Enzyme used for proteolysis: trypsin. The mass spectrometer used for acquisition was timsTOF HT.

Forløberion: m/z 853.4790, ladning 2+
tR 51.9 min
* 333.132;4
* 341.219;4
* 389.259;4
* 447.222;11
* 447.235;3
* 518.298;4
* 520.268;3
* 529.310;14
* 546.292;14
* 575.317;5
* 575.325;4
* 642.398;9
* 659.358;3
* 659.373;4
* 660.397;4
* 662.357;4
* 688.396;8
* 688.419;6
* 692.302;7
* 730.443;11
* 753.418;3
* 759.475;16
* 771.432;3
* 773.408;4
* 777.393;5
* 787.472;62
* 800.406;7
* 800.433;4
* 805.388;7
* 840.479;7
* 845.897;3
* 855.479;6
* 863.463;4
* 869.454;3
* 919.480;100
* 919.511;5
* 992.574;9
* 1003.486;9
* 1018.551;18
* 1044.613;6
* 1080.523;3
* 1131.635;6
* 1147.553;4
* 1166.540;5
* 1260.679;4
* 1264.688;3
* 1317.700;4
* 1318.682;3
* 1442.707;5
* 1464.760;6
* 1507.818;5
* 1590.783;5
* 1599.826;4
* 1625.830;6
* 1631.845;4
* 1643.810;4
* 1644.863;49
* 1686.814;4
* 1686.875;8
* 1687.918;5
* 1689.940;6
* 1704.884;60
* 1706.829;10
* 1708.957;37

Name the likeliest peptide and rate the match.
KIFGELVPYGQIWR
Confidence in the match: firm
Other candidates: none close

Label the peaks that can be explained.
659.358 = y5 | 919.480 = y7 | 1018.551 = y8 | 1131.635 = y9 | 1260.679 = y10 | 1317.700 = y11 | 1464.760 = y12 | 389.259 = b3 | 575.317 = b5 | 688.396 = b6 | 787.472 = b7 | 805.388 = y6-17 | 759.475 = a7 | 447.222 = internal IFGE

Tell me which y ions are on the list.
y5, y7, y8, y9, y10, y11 and y12.

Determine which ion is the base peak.
The signal at m/z 919.480 corresponds to y7, namely the last 7 residues (PYGQIWR), charge 1+.

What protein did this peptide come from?
DUF2911 domain-containing protein (D1631_09715, A0A3M7THQ7), residues 54 to 67; number of other genes with the same peptide: 1.

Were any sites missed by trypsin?
Number missed: 1, directly after K1.